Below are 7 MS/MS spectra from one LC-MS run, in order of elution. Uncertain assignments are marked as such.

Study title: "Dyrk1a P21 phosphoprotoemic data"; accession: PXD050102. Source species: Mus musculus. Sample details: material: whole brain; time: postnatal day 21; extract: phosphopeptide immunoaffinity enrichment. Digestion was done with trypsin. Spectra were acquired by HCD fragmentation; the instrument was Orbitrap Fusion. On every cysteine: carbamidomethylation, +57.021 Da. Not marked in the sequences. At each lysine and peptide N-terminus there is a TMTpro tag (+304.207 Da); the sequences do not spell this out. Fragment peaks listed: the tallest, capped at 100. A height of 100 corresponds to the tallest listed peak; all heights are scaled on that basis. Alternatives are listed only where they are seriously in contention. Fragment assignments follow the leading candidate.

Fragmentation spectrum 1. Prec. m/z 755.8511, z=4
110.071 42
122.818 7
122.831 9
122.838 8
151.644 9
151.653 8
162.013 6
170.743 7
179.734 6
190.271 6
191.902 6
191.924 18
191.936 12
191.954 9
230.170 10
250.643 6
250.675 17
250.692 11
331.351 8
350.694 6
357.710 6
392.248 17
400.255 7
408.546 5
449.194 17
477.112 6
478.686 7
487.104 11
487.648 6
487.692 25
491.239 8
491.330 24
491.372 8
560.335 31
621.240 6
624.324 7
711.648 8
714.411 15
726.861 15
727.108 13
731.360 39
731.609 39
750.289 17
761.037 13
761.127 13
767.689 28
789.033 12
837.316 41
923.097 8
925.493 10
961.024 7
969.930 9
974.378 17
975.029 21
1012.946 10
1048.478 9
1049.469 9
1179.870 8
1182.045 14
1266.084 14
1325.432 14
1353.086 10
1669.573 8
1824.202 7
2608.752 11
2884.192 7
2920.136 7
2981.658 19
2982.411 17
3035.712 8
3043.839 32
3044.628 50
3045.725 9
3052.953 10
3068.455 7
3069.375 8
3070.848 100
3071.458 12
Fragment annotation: 110.071 imm H; 392.248 b1; 449.194 y3; 478.686 y8-H2O^2+; 487.692 y8^2+; 560.335 b3; 621.240 y5; 714.411 b5; 731.360 precursor-H3PO4^4+; 731.609 precursor-H3PO4^4+ isotope; 750.289 y6; 837.316 y7; 925.493 b17-H3PO4^2+; 969.930 y18-NH3^2+; 974.378 y8; 975.029 b18-H3PO4^2+; 1012.946 y19-H3PO4^2+; 1182.045 y23-H3PO4^2+; 1266.084 y25-H3PO4^2+
Rank 1: SPAPGLAS[+79.9663]GDRPPSVSSVHSEGDCNR, probability 35%; alternatively SPAPGLASGDRPPSVSS[+79.9663]VHSEGDCNR, probability 20%; alternatively SPAPGLASGDRPPSVS[+79.9663]SVHSEGDCNR, probability 15%; alternatively SPAPGLASGDRPPS[+79.9663]VSSVHSEGDCNR, probability 15%

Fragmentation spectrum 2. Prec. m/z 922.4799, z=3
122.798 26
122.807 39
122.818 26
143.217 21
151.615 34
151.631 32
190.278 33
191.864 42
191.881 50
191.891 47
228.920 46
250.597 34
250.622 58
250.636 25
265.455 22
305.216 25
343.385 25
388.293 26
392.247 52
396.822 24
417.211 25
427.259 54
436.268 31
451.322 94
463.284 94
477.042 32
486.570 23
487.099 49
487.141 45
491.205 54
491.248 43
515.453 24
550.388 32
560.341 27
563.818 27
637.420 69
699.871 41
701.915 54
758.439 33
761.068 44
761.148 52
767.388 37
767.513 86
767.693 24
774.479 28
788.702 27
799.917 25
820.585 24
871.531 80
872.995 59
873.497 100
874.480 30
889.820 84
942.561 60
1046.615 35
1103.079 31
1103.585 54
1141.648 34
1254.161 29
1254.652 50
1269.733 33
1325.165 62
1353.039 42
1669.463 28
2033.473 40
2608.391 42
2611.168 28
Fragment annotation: 305.216 tag ion; 392.247 b1; 427.259 y5-H2O^2+; 436.268 y5^2+; 451.322 y1; 463.284 b2; 550.388 y2; 560.341 b3; 563.818 y8-H3PO4^2+; 637.420 y3; 699.871 y11-H3PO4^2+; 758.439 b5; 774.479 y4; 871.531 b6; 889.820 precursor-H3PO4^3+; 942.561 b7; 1103.079 y19-H3PO4^2+; 1103.585 y19-H3PO4^2+ isotope; 1141.648 b9; 1269.733 b10
Rank 1: SAPPTLAQAQGSQGES[+79.9663]PHSVK, probability 95%
Modifications: phosphorylation on S16; Elemental formula: C103[13C]14H192N29[15N]4O41P; Backbone bonds with an ion: 13 of 20; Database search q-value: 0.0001

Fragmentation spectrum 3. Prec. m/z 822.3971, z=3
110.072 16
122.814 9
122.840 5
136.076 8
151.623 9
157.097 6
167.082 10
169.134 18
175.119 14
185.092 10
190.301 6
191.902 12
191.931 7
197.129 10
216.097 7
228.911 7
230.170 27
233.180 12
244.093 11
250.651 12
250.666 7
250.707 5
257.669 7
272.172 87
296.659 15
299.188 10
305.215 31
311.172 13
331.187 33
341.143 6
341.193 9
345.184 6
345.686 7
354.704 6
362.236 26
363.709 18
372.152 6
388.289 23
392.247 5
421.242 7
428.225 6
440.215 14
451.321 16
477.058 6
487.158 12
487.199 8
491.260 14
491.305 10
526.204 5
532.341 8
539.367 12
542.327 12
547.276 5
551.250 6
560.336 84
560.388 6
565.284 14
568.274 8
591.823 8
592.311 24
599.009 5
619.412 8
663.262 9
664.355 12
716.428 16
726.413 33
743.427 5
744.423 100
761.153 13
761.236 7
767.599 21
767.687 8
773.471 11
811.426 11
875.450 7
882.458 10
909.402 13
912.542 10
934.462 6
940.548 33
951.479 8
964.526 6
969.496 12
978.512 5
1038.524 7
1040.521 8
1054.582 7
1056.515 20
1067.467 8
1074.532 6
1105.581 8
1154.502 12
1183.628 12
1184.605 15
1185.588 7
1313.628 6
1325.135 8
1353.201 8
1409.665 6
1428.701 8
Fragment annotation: 110.072 imm H; 157.097 internal-PS-CO; 167.082 internal-PS-H2O; 169.134 internal-PV-CO; 175.119 y1; 185.092 internal-PS; 197.129 internal-PV; 216.097 internal-QS; 244.093 internal-NE; 272.172 y2; 305.215 tag ion; 311.172 internal-PVN; 341.193 y3-H3PO4; 362.236 b1; 372.152 internal-NEQ; 428.225 y4-H3PO4; 440.215 internal-PVNE; 526.204 y4; 532.341 a3; 542.327 b3-H2O; 560.336 b3; 565.284 y5-H3PO4; 568.274 internal-PVNEQ; 663.262 y5; 664.355 y6-H3PO4; 716.428 a5; 726.413 b5-H2O; 744.423 b5; 811.426 y7-H3PO4; 882.458 y8-H3PO4; 909.402 y7; 912.542 a7; 940.548 b7; 969.496 y9-H3PO4; 1054.582 b8; 1056.515 y10-H3PO4; 1067.467 y9; 1154.502 y10; 1183.628 b9; 1313.628 y12-H3PO4
Rank 1: GPTPSPVNEQSSAFVHSS[+79.9663]PR, probability 98%
Modifications: phosphorylation on S18; Elemental formula: C97[13C]7H163N28[15N]2O37P; Backbone bonds with an ion: 13 of 19

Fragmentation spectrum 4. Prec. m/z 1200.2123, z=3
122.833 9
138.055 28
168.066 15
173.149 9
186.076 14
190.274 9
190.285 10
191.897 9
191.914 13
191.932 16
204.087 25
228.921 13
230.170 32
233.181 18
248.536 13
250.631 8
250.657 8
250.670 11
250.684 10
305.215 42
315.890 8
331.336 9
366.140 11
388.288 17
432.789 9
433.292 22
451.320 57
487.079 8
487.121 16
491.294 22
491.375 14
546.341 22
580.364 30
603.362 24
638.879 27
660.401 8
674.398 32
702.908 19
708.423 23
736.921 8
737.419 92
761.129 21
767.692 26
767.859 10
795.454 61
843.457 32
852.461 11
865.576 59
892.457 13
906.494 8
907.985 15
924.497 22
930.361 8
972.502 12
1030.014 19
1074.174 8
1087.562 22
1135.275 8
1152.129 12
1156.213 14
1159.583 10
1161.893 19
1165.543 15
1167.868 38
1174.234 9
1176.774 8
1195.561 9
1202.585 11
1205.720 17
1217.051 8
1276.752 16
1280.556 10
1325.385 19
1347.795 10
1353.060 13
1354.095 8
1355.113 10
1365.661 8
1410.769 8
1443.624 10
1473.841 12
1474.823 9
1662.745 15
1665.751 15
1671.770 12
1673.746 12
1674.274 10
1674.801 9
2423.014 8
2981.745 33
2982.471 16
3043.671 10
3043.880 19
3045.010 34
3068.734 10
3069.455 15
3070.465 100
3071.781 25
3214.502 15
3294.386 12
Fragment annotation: 305.215 tag ion; 451.320 y1; 580.364 y2; 708.423 y3; 795.454 y4; 892.457 b11^2+; 906.494 y5-H2O; 924.497 y5; 1354.095 y17^2+
Rank 1: SGENEAQKEDSEDT[+79.9663]GELS[+79.9663]ESQEK, probability 65%; alternatively SGENEAQKEDS[+79.9663]EDTGELS[+79.9663]ESQEK, probability 15%; alternatively SGENEAQKEDS[+79.9663]EDT[+79.9663]GELSESQEK, probability 5%

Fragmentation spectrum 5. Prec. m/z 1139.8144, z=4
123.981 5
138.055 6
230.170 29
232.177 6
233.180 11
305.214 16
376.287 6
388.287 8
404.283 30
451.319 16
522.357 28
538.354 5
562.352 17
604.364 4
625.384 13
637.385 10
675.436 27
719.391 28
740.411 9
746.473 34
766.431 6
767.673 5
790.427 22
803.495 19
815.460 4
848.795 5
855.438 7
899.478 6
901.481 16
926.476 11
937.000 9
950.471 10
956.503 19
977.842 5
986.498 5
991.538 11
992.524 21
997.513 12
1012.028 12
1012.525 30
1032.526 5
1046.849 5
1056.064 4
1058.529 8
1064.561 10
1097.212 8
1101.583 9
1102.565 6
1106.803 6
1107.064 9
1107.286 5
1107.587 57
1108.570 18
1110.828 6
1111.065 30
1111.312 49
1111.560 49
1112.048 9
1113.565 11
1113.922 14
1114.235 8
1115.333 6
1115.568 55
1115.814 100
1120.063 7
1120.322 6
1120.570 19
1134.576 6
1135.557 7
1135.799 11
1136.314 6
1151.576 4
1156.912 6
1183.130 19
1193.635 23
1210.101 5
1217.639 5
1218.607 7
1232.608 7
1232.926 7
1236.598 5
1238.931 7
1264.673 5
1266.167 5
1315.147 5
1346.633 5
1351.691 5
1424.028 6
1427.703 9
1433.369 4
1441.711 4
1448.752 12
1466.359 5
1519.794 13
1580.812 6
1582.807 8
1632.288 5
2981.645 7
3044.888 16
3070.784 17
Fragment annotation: 305.214 tag ion; 376.287 a1; 404.283 b1; 451.319 y1; 522.357 y2; 562.352 b3; 637.385 y3; 675.436 b4; 746.473 b5; 766.431 y4; 803.495 b6; 991.538 y6; 1012.028 y12^2+; 1102.565 y7-H2O; 1135.557 precursor-NH3^4+; 1135.799 precursor-NH3^4+ isotope; 1218.607 b18-H3PO4^2+; 1346.633 y9-H2O
Rank 1: VSALAGPS[+79.9663]SDDENEEESKPEKEDEPQEDAK, probability 40%; alternatively VSALAGPSS[+79.9663]DDENEEESKPEKEDEPQEDAK, probability 30%; alternatively VSALAGPSSDDENEEES[+79.9663]KPEKEDEPQEDAK, probability 15%

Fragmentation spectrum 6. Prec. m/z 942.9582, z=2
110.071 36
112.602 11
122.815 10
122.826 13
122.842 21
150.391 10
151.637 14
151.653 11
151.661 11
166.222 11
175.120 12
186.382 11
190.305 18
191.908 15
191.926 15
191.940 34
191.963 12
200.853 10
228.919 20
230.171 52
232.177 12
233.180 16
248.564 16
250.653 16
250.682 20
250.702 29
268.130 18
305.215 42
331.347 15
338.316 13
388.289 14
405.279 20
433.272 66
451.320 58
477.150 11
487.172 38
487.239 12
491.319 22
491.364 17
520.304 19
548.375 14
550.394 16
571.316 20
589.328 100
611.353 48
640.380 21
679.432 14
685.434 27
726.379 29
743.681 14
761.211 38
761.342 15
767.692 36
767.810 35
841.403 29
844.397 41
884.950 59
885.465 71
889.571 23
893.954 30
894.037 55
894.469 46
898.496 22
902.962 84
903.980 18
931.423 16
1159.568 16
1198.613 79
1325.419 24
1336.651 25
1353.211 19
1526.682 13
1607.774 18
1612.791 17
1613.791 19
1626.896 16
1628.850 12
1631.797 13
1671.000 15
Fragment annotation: 305.215 tag ion; 405.279 a1; 433.272 b1; 451.320 y1; 520.304 b2; 589.328 b3-H3PO4; 611.353 y2; 726.379 y3; 841.403 y4; 931.423 b5; 1198.613 y7
Rank 1: QSS[+79.9663]PFLDDCK, probability 99%
Modifications: phosphorylation on S3; Elemental formula: C66[13C]14H128N15[15N]4O28PS; Backbone bonds with an ion: 8 of 9; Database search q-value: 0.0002

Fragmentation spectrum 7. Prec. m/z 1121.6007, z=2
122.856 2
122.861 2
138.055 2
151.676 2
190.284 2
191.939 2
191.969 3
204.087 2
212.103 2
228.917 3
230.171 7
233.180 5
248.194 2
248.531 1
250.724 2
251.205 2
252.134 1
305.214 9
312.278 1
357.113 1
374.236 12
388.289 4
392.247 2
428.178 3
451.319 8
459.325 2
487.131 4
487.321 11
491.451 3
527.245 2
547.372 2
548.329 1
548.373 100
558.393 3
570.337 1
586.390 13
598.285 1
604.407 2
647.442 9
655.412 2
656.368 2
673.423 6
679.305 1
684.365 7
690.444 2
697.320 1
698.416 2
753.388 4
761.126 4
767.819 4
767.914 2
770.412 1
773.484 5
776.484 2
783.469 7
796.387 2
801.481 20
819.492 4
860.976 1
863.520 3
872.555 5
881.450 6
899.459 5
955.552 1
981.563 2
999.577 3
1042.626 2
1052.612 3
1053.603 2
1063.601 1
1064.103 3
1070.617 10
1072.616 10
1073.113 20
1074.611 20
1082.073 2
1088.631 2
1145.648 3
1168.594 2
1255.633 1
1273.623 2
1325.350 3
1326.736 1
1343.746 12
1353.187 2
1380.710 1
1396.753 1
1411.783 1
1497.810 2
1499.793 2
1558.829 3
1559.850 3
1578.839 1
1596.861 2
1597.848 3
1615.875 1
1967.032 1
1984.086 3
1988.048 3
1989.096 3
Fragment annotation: 212.103 internal-PN; 305.214 tag ion; 428.178 internal-PNSE; 451.319 y1; 487.321 b2-H3PO4; 527.245 internal-PNSEV; 548.373 y2; 586.390 b3-H3PO4; 647.442 y3; 656.368 a3; 673.423 b4-H3PO4; 684.365 b3; 753.388 b4-H2O; 776.484 y4; 801.481 b5-H3PO4; 863.520 y5; 881.450 b5-H2O; 899.459 b5; 999.577 b7-H3PO4; 1070.617 b8-H3PO4; 1072.616 precursor-H3PO4^2+; 1073.113 precursor-H3PO4^2+ isotope; 1074.611 y7; 1145.648 y8; 1168.594 b8; 1343.746 y10; 1558.829 y12; 1596.861 b13-H3PO4
Rank 1: S[+79.9663]LVSQPTAPNSEVPK, probability 99%
Modifications: phosphorylation on S1; Elemental formula: C83[13C]14H163N20[15N]4O33P; Backbone bonds with an ion: 9 of 14; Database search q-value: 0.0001